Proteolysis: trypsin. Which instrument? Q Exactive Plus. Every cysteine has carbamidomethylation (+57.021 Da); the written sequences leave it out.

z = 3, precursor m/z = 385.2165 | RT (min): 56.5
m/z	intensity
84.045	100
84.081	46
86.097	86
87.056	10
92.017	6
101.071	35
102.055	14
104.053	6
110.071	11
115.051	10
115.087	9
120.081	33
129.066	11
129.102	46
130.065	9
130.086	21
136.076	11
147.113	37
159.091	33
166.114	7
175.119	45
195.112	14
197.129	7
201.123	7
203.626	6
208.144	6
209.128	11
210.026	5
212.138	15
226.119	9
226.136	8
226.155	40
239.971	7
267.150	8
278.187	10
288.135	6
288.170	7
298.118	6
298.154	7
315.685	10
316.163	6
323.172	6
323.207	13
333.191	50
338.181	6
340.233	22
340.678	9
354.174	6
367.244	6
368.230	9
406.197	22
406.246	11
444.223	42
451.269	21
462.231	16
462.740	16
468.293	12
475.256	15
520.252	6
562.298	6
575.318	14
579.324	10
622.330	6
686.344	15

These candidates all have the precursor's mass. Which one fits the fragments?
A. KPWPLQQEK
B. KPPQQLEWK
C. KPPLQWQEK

Answer B: KPPQQLEWK.

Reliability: 0.99
Peak assignments:
* 147.113 = y1
* 333.191 = y2
* 462.231 = y3
* 575.318 = y4
* 226.155 = b2
* 323.207 = b3
* 451.269 = b4
* 226.136 = b4(2+)
* 579.324 = b5
* 129.102 = y1-H2O
* 130.086 = y1-NH3
* 316.163 = y2-NH3
* 444.223 = y3-H2O
* 686.344 = y5-NH3
* 208.144 = b2-H2O
* 209.128 = b2-NH3
* 562.298 = b5-NH3
* 323.172 = internal-PPQ
* 354.174 = internal-PQQ
* 84.045 = immonium E-H2O
* 84.081 = immonium K-NH3
* 86.097 = immonium L/I
* 101.071 = immonium Q
* 102.055 = immonium E
* 159.091 = immonium W